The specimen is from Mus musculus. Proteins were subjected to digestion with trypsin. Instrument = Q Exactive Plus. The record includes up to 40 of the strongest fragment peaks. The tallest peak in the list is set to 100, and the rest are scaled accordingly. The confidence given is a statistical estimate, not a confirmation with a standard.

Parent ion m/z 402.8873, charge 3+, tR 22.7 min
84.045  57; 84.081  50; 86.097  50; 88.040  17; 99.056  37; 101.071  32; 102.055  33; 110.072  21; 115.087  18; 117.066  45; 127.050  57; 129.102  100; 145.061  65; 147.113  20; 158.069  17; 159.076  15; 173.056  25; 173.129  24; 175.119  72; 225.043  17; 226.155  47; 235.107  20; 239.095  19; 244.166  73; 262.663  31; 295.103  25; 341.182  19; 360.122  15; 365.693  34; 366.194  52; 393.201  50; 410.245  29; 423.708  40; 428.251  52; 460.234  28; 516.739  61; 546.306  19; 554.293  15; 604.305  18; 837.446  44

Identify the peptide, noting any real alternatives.
GSPKPSPQPSPK [99%]

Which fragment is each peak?
84.045 (imm(Q-NH3)), 84.081 (imm(K-NH3)), 101.071 (imm(Q)), 117.066 (a2), 127.050 (b2-H2O), 129.102 (y1-H2O), 145.061 (b2), 147.113 (y1), 226.155 (y2-H2O), 244.166 (y2), 428.251 (y4), 554.293 (b6), 837.446 (y8)